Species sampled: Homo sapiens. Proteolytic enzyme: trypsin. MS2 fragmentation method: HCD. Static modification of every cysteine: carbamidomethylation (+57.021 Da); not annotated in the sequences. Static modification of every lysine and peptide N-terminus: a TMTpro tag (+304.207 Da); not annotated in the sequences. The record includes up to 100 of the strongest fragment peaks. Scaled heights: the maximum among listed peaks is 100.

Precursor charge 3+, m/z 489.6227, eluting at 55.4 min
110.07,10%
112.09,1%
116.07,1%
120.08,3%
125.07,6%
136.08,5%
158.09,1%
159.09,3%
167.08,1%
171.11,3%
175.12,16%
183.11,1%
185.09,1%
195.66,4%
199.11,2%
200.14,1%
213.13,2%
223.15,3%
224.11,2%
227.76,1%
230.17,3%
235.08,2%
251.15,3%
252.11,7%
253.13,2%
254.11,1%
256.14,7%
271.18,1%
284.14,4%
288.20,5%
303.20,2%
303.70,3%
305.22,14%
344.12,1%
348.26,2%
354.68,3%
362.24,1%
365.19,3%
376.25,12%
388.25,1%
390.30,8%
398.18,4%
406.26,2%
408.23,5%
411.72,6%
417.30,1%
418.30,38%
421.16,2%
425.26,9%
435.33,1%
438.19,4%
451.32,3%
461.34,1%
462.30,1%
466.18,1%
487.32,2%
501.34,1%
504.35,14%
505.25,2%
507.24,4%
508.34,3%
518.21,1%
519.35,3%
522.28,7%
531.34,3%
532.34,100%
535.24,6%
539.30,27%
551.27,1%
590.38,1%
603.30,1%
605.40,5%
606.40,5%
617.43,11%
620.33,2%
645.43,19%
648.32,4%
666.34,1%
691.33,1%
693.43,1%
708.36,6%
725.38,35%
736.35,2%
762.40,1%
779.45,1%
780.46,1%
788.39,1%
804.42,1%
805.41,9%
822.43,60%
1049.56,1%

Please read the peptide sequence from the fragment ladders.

Charge 3+ and m/z 489.6227 put the neutral mass of the precursor at 1465.846 Da.

Beginning at water plus a proton (19.018), read the y ions from the C-terminus:
y1 175.12: +156.10 = R
y2 288.20: +113.08 = L/I
y3 425.26: +137.06 = H
y4 539.30: +114.04 = N
y5 725.38: +186.08 = W
y6 822.43: +97.05 = P
y8 1049.56: +227.13 = tentatively A + R, or L/I + N, or Q + V, order unknown
End of the y ladder to MH+: 417.29 = L/I with the terminal +304.21

b ladder (N-terminus first), start = proton (1.007):
b1 418.30: +417.29 = L/I with the terminal +304.21
b2 532.34: +114.04 = N
b3 645.43: +113.09 = L/I

The matching sequence is LNIPWNHIR, which has a calculated mass of 1465.848 Da. These steps cannot tell L from I.

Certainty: high
Ion assignments: imm. H = 110.07, imm. R-NH3 = 112.09, y1-NH3 = 158.09, imm. W = 159.09, y1 = 175.12, y3++ = 213.13, int. HI-CO = 223.15, int. NH-CO = 224.11, int. HI = 251.15, int. NH = 252.11, int. PW-CO = 256.14, y2-NH3 = 271.18, int. PW = 284.14, y2 = 288.20, tag ion = 305.22, y5-NH3++ = 354.68, int. NHI = 365.19, a1 = 390.30, int. PWN = 398.18, y3-NH3 = 408.23, y6++ = 411.72, b1 = 418.30, y3 = 425.26, int. WNH = 438.19, a2 = 504.35, y4-NH3 = 522.28, b2 = 532.34, int. PWNH = 535.24, y4 = 539.30, int. WNHI = 551.27, a3 = 617.43, b3 = 645.43, int. PWNHI = 648.32, y5-NH3 = 708.36, y5 = 725.38, y6-NH3 = 805.41, y6 = 822.43, y8 = 1049.56